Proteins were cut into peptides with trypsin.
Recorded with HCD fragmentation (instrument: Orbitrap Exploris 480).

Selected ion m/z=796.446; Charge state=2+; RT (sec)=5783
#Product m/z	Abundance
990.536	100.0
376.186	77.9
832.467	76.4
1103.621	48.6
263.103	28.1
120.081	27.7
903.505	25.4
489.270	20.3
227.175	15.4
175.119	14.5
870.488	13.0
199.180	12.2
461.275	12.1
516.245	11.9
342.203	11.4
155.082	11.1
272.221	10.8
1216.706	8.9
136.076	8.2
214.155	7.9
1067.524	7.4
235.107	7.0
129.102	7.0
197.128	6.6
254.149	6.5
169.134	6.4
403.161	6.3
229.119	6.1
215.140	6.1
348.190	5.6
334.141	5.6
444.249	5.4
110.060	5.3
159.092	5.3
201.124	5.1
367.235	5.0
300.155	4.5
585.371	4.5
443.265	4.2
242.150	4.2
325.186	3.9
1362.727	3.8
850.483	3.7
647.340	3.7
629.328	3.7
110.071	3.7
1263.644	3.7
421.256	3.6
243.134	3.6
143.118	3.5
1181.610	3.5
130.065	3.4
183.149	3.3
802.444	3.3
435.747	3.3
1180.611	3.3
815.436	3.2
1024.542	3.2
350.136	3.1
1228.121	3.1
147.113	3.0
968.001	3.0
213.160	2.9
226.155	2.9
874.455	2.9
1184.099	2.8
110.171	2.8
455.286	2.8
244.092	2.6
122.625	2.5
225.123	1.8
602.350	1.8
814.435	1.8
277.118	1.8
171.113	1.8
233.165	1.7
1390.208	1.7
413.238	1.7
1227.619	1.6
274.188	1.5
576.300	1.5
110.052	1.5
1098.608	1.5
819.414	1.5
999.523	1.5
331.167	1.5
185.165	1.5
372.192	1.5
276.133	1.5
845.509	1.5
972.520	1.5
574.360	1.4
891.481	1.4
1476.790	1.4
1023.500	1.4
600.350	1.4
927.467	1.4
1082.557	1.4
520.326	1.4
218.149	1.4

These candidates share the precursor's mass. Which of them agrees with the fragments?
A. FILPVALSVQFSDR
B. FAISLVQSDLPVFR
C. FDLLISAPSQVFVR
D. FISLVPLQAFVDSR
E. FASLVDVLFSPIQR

Answer: C (FDLLISAPSQVFVR).

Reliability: secure
Ions assigned:
y1 +R 175.12
y2 +V 274.19
y3 +F 421.26
y4 +V 520.33
y7 +PSQ 832.47
y8 +A 903.51
y9 +S 990.54
y10 +I 1103.62
y11 +L 1216.71
b2 +FD 263.10
b3 +L 376.19
b4 +L 489.27
b5 +I 602.35
y7-NH3 815.44
y9-H2O 972.52
a2 235.11
a3 348.19
a4 461.28
a5 574.36
int LL-CO 199.18
int IS 201.12
int LL 227.18
int DL 229.12
int DLL 342.20
int DLLI 455.29
Imm-F 120.08
Further peaks fit a co-eluting peptide: ELGLISDDLFTLEK (2+), giving y1 147.11, b2 243.13, b3 300.16, b4 413.24, y9 1067.52, y10 1180.61